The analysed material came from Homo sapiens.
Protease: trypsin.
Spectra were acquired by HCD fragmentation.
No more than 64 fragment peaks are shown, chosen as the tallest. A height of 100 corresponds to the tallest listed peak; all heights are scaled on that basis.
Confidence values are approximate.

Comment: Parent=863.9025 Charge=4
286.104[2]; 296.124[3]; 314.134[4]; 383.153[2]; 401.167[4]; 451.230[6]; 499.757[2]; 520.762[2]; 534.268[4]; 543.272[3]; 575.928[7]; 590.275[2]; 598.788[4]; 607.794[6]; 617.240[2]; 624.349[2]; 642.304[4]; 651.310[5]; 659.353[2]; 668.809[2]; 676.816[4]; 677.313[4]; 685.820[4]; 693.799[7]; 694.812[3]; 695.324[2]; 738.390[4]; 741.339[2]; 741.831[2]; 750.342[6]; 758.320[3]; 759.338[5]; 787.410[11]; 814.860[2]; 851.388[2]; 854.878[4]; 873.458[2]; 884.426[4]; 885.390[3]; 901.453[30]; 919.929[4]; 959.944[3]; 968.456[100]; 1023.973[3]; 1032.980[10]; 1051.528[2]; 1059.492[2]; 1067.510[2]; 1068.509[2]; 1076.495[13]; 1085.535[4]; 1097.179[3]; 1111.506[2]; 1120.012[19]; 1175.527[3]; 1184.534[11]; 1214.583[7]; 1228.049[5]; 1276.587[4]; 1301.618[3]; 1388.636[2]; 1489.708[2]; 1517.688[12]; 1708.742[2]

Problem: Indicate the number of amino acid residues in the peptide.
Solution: It contains 29 residues.

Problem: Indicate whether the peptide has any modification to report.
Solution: No modifications to list.

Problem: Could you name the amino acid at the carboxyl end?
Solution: R = arginine.

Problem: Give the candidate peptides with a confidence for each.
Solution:
1. YPERLQNPSESSEPIPLESREEYMNGMNR, confident, 99%

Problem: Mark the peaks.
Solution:
968.456 → y16++
901.453 → b7+
1120.012 → y19++
1076.495 → y18++
1517.688 → b13+
1184.534 → y20++
787.410 → b6+
1032.980 → y17++
1214.583 → b10+
575.928 → y14+++
693.799 → y11++
607.794 → b10++
451.230 → b7++
750.342 → b13-H2O++
651.310 → b11++
1228.049 → y21++
738.390 → internal PERLQN
598.788 → b10-H2O++
854.878 → y14-NH3++
314.134 → internal PSE
534.268 → b9-H2O++
919.929 → y15++
642.304 → b11-H2O++
685.820 → b12-H2O++
1085.535 → b9+
884.426 → b7-NH3+
401.167 → internal PSES
1097.179 → y28+++
1023.973 → y17-H2O++
1175.527 → y20-H2O++
543.272 → b9++
959.944 → y16-NH3++
296.124 → internal PSE-H2O
758.320 → y12++
1301.618 → b11+
624.349 → internal PERLQ
617.240 → internal PSESSE
851.388 → y22+++
1111.506 → y19-NH3++
1068.509 → b9-NH3+
1388.636 → b12+
499.757 → b8++
873.458 → a7+
659.353 → b5+
814.860 → y13++
1708.742 → y14-NH3+

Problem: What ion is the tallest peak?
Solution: Ion: y16++. m/z: 968.456. Corresponds to the last 16 residues (PIPLESREEYMNGMNR), charge 2+.

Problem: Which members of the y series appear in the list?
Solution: y11, y12, y13, y14, y15, y16, y17, y18, y19, y20, y21, y22 and y28.

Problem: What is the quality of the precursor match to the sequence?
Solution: The theoretical m/z is 863.9016, which gives an error of +1.0 ppm.

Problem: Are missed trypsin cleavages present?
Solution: Yes: after R4 and R20 (2 in all).